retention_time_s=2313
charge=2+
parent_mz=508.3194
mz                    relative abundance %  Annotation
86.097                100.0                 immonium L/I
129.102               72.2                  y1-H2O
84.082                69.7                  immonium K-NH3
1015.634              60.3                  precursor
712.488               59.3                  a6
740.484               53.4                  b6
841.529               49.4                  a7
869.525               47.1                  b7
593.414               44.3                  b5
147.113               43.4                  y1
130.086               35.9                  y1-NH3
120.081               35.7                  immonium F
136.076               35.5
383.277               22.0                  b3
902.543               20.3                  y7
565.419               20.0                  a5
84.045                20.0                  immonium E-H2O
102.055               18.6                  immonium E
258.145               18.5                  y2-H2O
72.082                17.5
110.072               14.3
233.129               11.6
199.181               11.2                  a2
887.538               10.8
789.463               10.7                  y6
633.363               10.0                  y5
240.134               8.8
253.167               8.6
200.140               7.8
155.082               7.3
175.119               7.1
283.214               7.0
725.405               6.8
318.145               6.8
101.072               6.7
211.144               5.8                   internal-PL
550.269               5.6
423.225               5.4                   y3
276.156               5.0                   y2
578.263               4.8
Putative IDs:
- ILRPLFEK (prob. 99%)
Mods: none | Elemental formula: C49H82N12O11 | Monoisotopic mass: 1014.6226 Da | Matched intensity: 83% | Cleavages seen: 6 of 7 | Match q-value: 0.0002 | Protein: Uncharacterized protein (FUT82_04350, A0A0B7GTC2) | Protein positions: 6-13 | Precursor neutral mass: 1014.624 Da | Order not fixed by the main ion series: P4-L5

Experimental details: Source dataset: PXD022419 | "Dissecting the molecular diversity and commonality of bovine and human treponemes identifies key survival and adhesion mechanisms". Sample conditions: organism: Treponema phagedenis; material: cell pellet. Digestion: trypsin. MS/MS acquired on Q Exactive.